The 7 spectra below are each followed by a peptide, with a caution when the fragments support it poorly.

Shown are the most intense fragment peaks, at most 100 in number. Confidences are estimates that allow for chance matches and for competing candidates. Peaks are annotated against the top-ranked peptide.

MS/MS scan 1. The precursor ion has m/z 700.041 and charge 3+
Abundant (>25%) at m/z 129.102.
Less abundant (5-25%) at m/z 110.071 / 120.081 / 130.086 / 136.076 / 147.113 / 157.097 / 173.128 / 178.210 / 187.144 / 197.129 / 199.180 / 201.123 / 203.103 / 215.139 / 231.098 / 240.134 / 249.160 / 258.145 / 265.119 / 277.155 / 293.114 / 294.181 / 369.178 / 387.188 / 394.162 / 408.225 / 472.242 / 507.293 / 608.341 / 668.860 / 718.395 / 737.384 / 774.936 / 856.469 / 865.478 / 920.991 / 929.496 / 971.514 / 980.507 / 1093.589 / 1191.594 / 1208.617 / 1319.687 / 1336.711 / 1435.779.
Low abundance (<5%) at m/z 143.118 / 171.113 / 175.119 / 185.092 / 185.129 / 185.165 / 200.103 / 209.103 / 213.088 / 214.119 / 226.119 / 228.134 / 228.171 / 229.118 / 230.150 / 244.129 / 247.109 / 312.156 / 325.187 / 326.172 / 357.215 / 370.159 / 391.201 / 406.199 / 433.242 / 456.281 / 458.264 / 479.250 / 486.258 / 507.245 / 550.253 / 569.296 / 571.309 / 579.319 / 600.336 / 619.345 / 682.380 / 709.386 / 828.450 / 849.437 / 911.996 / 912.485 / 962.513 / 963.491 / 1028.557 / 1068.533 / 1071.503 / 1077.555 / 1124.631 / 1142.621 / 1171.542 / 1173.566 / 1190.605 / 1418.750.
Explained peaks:
* 147.113 = y(1)
* 294.181 = y(2)
* 408.225 = y(3)
* 507.293 = y(4)
* 608.341 = y(5)
* 737.384 = y(6)
* 865.478 = y(7)
* 433.242 = y(7) 2+
* 980.507 = y(8)
* 1093.589 = y(9)
* 1208.617 = y(10)
* 1336.711 = y(11)
* 668.860 = y(11) 2+
* 1435.779 = y(12)
* 718.395 = y(12) 2+
* 774.936 = y(13) 2+
* 856.469 = y(14) 2+
* 571.309 = y(14) 3+
* 920.991 = y(15) 2+
* 971.514 = y(16) 2+
* 129.102 = y(1)-H2O
* 130.086 = y(1)-NH3
* 277.155 = y(2)-NH3
* 391.201 = y(3)-NH3
* 1190.605 = y(10)-H2O
* 1191.594 = y(10)-NH3
* 1319.687 = y(11)-NH3
* 1418.750 = y(12)-NH3
* 709.386 = y(12)-H2O 2+
* 357.215 = KDI internal
* 394.162 = TEY internal
* 406.199 = EYI internal
* 456.281 = IVKD internal
* 458.264 = KETV internal
* 472.242 = KDID internal
* 486.258 = IDKE internal
* 507.245 = TEYI internal
* 120.081 = imm F
* 136.076 = imm Y
Leading candidate: (+42.01)-ITEYIVKDIDKETVNFK as its M+1 isotope
How sure: almost certain, 99%
Chemical formula: C96H153N21O31
Stretches of unproven order: none

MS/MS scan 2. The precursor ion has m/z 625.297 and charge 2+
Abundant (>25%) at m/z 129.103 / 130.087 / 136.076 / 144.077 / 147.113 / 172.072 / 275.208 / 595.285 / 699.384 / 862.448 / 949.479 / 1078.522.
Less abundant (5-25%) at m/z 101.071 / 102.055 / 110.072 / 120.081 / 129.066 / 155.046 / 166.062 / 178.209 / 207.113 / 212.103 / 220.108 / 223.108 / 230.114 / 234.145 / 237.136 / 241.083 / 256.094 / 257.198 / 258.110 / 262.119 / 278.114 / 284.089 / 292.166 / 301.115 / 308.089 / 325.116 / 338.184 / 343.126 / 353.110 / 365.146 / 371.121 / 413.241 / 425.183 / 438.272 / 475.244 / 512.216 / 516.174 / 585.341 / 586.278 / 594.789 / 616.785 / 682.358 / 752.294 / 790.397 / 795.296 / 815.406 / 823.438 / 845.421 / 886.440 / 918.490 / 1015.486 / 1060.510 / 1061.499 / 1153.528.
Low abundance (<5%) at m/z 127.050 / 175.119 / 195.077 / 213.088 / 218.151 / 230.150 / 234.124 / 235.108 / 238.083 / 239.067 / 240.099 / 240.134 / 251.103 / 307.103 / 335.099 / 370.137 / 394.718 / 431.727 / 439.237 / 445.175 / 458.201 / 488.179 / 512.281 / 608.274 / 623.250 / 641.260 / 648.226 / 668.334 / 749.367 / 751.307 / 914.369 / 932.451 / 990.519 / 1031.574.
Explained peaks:
* 147.113 = y(1)
* 275.208 = y(2)
* 438.272 = y(3)
* 585.341 = y(4)
* 699.384 = y(5)
* 862.448 = y(6)
* 431.727 = y(6) 2+
* 949.479 = y(7)
* 475.244 = y(7) 2+
* 1078.522 = y(8)
* 129.103 = y(1)-H2O
* 130.087 = y(1)-NH3
* 257.198 = y(2)-H2O
* 682.358 = y(5)-NH3
* 845.421 = y(6)-NH3
* 932.451 = y(7)-NH3
* 1060.510 = y(8)-H2O
* 1061.499 = y(8)-NH3
* 223.108 = SY-CO internal
* 234.124 = NF-CO internal
* 251.103 = SY internal
* 262.119 = NF internal
* 278.114 = YN internal
* 292.166 = YK internal
* 365.146 = SYN internal
* 425.183 = YNF internal
* 439.237 = FYK internal
* 512.216 = SYNF internal
* 102.055 = imm E
* 120.081 = imm F
* 136.076 = imm Y
Leading candidate: (+42.01)-Q(+0.98)ESYNFYKK
How sure: about even, 55%
Lower-ranked matches: (+42.01)-QESYNFYKK as its M+1 isotope - less likely, 35%
The 1 Da shift has two readings: isotope or deamidation.

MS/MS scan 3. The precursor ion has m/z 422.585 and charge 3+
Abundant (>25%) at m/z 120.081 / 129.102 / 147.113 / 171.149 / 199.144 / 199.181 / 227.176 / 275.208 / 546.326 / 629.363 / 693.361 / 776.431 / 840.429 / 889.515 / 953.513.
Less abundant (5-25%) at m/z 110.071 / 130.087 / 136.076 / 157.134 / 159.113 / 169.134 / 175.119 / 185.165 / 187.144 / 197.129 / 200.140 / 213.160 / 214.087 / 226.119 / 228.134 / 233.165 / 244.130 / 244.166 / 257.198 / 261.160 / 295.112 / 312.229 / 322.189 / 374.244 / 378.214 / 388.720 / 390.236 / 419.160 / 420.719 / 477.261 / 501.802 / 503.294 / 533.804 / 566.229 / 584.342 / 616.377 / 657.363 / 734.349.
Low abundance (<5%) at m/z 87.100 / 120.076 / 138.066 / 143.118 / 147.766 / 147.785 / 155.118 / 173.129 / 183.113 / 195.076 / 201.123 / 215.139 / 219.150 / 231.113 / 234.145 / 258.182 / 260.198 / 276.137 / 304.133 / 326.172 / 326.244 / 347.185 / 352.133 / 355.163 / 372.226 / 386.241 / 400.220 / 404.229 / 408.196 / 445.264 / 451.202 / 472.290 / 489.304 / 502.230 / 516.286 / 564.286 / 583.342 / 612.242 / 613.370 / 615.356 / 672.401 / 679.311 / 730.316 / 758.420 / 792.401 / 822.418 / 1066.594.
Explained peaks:
* 147.113 = y(1)
* 275.208 = y(2)
* 390.236 = y(3)
* 489.304 = y(4)
* 546.326 = y(5)
* 693.361 = y(6)
* 347.185 = y(6) 2+
* 840.429 = y(7)
* 420.719 = y(7) 2+
* 953.513 = y(8)
* 477.261 = y(8) 2+
* 1066.594 = y(9)
* 533.804 = y(9) 2+
* 583.342 = y(10) 2+
* 199.144 = b(2)
* 312.229 = b(3)
* 129.102 = y(1)-H2O
* 130.087 = y(1)-NH3
* 257.198 = y(2)-H2O
* 258.182 = y(2)-NH3
* 372.226 = y(3)-H2O
* 629.363 = y(6)-CH4SO
* 776.431 = y(7)-CH4SO
* 822.418 = y(7)-H2O
* 388.720 = y(7)-CH4SO 2+
* 889.515 = y(8)-CH4SO
* 445.264 = y(8)-CH4SO 2+
* 501.802 = y(9)-CH4SO 2+
* 171.149 = a(2)
* 185.165 = VL-CO internal
* 199.181 = LL-CO internal
* 213.160 = VL internal
* 227.176 = LL internal
* 233.165 = LF-CO internal
* 244.130 = DK internal
* 261.160 = LF internal
* 295.112 = FM(+15.99) internal
* 304.133 = M(+15.99)GV internal
* 326.244 = VLL internal
* 352.133 = FM(+15.99)G internal
* 374.244 = LLF internal
* 400.220 = GVDK internal
* 408.196 = LFM(+15.99) internal
* 419.160 = M(+15.99)GVD internal
* 451.202 = FM(+15.99)GV internal
* 120.081 = imm F
Leading candidate: VVLLFM(+15.99)GVDKK as its M+1 isotope
How sure: almost certain, 99%
Chemical formula: C59H101N13O15S
Stretches of unproven order: none

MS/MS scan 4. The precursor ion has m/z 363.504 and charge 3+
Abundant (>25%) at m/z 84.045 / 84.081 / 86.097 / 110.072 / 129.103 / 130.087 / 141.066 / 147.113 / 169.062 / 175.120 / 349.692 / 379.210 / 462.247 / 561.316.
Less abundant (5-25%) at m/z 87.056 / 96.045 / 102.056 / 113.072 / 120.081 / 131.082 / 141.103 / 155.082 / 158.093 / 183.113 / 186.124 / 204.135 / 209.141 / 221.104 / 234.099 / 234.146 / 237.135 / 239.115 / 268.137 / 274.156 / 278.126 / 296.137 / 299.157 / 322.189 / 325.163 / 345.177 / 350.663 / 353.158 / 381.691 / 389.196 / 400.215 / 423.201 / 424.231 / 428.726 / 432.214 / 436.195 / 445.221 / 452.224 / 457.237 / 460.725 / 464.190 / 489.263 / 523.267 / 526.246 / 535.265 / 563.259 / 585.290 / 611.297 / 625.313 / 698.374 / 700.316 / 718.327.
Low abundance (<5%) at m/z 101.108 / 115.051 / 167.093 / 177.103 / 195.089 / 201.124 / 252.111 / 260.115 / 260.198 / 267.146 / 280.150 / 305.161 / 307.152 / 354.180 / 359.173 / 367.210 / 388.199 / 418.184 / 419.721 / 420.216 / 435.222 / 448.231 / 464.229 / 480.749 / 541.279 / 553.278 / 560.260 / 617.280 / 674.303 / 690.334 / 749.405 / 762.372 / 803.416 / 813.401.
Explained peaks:
* 175.120 = y(1)
* 322.189 = y(2)
* 379.210 = y(3)
* 526.246 = y(4)
* 625.313 = y(5)
* 762.372 = y(6)
* 381.691 = y(6) 2+
* 432.214 = y(7) 2+
* 460.725 = y(8) 2+
* 169.062 = b(2)
* 464.190 = b(5)
* 563.259 = b(6)
* 158.093 = y(1)-NH3
* 305.161 = y(2)-NH3
* 462.247 = y(4)-CH4SO
* 561.316 = y(5)-CH4SO
* 698.374 = y(6)-CH4SO
* 349.692 = y(6)-CH4SO 2+
* 400.215 = y(7)-CH4SO 2+
* 428.726 = y(8)-CH4SO 2+
* 84.045 = a(1)
* 141.066 = a(2)
* 436.195 = a(5)
* 535.265 = a(6)
* 278.126 = GTH-H2O internal
* 296.137 = GTH internal
* 353.158 = GGTH internal
* 102.056 = imm E
* 110.072 = imm H
* 120.081 = imm F
Leading candidate: (-18.01)-EGGTHVM(+15.99)GFR
How sure: almost certain, 99%
Chemical formula: C46H69N15O14S
Stretches of unproven order: E1-G2

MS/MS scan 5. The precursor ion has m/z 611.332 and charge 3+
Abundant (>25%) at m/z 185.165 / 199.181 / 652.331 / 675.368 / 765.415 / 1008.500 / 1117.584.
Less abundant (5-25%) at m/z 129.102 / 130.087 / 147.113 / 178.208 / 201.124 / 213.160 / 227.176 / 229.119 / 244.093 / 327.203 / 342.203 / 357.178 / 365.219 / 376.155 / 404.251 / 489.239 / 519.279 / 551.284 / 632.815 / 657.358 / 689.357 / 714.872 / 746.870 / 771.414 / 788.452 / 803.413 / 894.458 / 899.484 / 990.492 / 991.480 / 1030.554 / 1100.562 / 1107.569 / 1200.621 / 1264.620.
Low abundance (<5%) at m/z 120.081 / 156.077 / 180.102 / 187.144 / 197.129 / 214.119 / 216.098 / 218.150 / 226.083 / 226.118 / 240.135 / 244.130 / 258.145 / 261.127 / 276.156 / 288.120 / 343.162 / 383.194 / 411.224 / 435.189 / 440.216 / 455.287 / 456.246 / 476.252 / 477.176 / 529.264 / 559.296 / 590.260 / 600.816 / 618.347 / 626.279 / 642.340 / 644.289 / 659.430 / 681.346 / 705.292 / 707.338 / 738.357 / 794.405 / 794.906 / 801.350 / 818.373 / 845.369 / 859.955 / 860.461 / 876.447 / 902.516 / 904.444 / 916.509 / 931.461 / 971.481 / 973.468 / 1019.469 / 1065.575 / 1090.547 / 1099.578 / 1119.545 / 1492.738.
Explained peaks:
* 147.113 = y(1)
* 276.156 = y(2)
* 404.251 = y(3)
* 519.279 = y(4)
* 618.347 = y(5)
* 675.368 = y(6)
* 788.452 = y(7)
* 1030.554 = y(9)
* 1117.584 = y(10)
* 559.296 = y(10) 2+
* 1264.620 = y(11)
* 632.815 = y(11) 2+
* 689.357 = y(12) 2+
* 1492.738 = y(13)
* 746.870 = y(13) 2+
* 803.413 = y(14) 2+
* 859.955 = y(15) 2+
* 227.176 = b(2)
* 455.287 = b(4)
* 129.102 = y(1)-H2O
* 130.087 = y(1)-NH3
* 258.145 = y(2)-H2O
* 657.358 = y(6)-H2O
* 1099.578 = y(10)-H2O
* 1100.562 = y(10)-NH3
* 1200.621 = y(11)-CH4SO
* 600.816 = y(11)-CH4SO 2+
* 714.872 = y(13)-CH4SO 2+
* 738.357 = y(13)-NH3 2+
* 771.414 = y(14)-CH4SO 2+
* 794.405 = y(14)-H2O 2+
* 794.906 = y(14)-NH3 2+
* 199.181 = a(2)
* 916.509 = precursor 2+
* 342.203 = IID internal
* 376.155 = DIM(+15.99) internal
* 477.176 = M(+15.99)SNQ internal
* 489.239 = IDIM(+15.99) internal
* 860.461 = y(15) 2+ M+1
Leading candidate: LIIDIM(+15.99)SNQIGVDKEK
How sure: almost certain, 99%
Chemical formula: C79H138N20O27S
Stretches of unproven order: N8-Q9

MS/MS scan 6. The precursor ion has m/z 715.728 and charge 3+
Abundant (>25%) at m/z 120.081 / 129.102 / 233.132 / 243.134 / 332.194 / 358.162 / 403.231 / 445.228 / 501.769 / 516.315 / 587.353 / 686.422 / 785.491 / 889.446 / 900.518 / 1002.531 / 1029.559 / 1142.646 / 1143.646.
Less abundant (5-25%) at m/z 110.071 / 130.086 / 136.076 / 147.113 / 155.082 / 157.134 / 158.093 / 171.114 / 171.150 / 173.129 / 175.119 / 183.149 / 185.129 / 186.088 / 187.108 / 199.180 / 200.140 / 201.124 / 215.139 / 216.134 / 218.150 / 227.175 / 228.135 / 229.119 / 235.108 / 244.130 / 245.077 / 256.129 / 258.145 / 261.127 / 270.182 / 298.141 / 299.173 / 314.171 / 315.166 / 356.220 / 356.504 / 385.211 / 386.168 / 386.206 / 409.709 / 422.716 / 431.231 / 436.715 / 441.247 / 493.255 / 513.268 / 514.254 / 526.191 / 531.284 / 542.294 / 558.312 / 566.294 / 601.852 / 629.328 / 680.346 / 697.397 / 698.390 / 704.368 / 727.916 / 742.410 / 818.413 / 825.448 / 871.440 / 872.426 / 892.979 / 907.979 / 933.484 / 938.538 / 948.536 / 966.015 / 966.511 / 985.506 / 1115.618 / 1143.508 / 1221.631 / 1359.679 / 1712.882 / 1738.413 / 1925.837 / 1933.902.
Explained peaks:
* 147.113 = y(1)
* 218.150 = y(2)
* 332.194 = y(3)
* 403.231 = y(4)
* 516.315 = y(5)
* 587.353 = y(6)
* 686.422 = y(7)
* 785.491 = y(8)
* 900.518 = y(9)
* 1029.559 = y(10)
* 1142.646 = y(11)
* 261.127 = b(2)
* 704.368 = b(6)
* 818.413 = b(7)
* 409.709 = b(7) 2+
* 889.446 = b(8)
* 445.228 = b(8) 2+
* 1002.531 = b(9)
* 501.769 = b(9) 2+
* 1115.618 = b(10)
* 558.312 = b(10) 2+
* 1359.679 = b(12)
* 680.346 = b(12) 2+
* 129.102 = y(1)-H2O
* 130.086 = y(1)-NH3
* 200.140 = y(2)-H2O
* 201.124 = y(2)-NH3
* 315.166 = y(3)-NH3
* 386.206 = y(4)-NH3
* 825.448 = b(8)-CH4SO
* 872.426 = b(8)-NH3
* 436.715 = b(8)-NH3 2+
* 938.538 = b(9)-CH4SO
* 985.506 = b(9)-NH3
* 493.255 = b(9)-NH3 2+
* 233.132 = a(2)
* 157.134 = AL-CO internal
* 158.093 = NA-CO internal
* 171.114 = VA internal
* 185.129 = AL internal
* 186.088 = NA internal
* 199.180 = LL-CO internal
* 215.139 = LE-CO internal
* 216.134 = SK internal
* 227.175 = LL internal
* 229.119 = EV internal
* 243.134 = LE internal
* 245.077 = ED internal
* 258.145 = KE internal
* 270.182 = VVA internal
* 299.173 = NAL internal
* 314.171 = DVV internal
* 356.220 = LLE internal
* 358.162 = LED internal
* 385.211 = DVVA internal
* 1143.646 = y(11) M+1
Leading candidate: M(+15.99)ISKEVNALLEDVVAIANAK as its M+1 isotope
How sure: almost certain, 99%
Chemical formula: C93H162N24O31S
Stretches of unproven order: M1-I2, S3-V6

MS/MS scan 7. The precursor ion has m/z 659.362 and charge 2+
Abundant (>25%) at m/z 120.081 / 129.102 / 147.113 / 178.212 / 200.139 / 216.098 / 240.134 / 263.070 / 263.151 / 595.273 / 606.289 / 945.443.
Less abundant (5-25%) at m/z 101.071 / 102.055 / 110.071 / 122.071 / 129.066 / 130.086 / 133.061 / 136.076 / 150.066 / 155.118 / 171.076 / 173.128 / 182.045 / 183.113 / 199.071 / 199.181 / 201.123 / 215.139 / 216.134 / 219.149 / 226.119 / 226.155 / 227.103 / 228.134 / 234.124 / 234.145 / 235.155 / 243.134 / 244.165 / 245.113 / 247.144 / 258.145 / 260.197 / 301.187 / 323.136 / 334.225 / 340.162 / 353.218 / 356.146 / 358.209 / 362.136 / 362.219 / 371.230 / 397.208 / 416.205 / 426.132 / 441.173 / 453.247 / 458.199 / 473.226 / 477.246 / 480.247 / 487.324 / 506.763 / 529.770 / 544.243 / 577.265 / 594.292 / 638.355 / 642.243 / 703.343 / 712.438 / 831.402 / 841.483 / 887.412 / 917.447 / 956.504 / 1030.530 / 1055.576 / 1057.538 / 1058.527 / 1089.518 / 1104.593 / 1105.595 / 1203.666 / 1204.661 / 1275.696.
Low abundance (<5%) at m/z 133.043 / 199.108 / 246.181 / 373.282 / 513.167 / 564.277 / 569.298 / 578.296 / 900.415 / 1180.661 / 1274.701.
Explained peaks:
* 147.113 = y(1)
* 260.197 = y(2)
* 373.282 = y(3)
* 258.145 = b(2)
* 371.230 = b(3)
* 945.443 = b(8)
* 473.226 = b(8) 2+
* 1058.527 = b(9)
* 529.770 = b(9) 2+
* 129.102 = y(1)-H2O
* 130.086 = y(1)-NH3
* 240.134 = b(2)-H2O
* 353.218 = b(3)-H2O
* 917.447 = a(8)
* 1030.530 = a(9)
* 102.055 = imm E
Leading candidate: KELSN(+0.98)KDEILK
How sure: highly likely, 90%
Chemical formula: C57H100N14O21
Stretches of unproven order: K1-E2, S4-E8

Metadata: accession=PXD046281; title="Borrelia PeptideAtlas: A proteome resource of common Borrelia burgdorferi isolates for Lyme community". The specimen is from Borreliella burgdorferi.